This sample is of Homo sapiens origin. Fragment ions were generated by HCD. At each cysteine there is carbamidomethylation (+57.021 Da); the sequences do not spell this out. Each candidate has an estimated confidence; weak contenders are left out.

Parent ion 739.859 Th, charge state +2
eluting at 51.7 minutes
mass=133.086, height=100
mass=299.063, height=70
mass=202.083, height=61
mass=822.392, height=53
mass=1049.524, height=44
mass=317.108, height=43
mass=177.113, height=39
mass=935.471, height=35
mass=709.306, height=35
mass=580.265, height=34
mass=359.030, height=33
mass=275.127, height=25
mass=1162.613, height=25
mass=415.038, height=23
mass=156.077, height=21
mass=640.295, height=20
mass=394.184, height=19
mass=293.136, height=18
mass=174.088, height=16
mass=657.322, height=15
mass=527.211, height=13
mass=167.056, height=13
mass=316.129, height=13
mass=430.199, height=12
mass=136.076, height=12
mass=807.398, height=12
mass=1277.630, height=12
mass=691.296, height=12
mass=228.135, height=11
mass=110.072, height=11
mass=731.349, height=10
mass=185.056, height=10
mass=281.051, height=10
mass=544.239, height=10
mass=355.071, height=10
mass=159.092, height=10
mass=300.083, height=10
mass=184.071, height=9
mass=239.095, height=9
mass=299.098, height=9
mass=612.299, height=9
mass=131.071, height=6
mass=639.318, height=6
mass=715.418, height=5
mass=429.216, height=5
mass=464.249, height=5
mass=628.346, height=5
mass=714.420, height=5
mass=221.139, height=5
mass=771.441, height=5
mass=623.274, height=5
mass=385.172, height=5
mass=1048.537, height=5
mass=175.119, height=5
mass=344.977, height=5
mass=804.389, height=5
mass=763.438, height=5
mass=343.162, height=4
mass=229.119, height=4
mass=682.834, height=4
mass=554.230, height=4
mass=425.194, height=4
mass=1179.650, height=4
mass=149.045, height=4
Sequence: NSDLNLLEWTHH
Conf.: very high, 99%
Modifications: none; Formula: C65H95N19O21; Theoretical neutral mass: 1477.6950 Da; Explained intensity: 61%; Stretches of unproven order: none
Annotation: y(1) = 156.08, y(2) = 293.14, y(3) = 394.18, y(4) = 580.27, y(5) = 709.31, y(6) = 822.39, y(7) = 935.47, y(8) = 1049.52, y(9) = 1162.61, y(10) = 1277.63, y(10)++ = 639.32, y(11)++ = 682.83, b(2) = 202.08, b(3) = 317.11, b(4) = 430.20, b(5) = 544.24, b(6) = 657.32, y(2)-H2O = 275.13, y(5)-H2O = 691.30, y(6)-H2O = 804.39, b(2)-H2O = 184.07, b(2)-NH3 = 185.06, b(3)-H2O = 299.10, b(3)-NH3 = 300.08, b(5)-NH3 = 527.21, b(6)-NH3 = 640.30, a(2) = 174.09, parent-NH3++ = 731.35, int. LN = 228.14, int. DL = 229.12, int. EW = 316.13, int. DLN = 343.16, int. WTH = 425.19, int. LEW = 429.22, imm. H = 110.07, imm. W = 159.09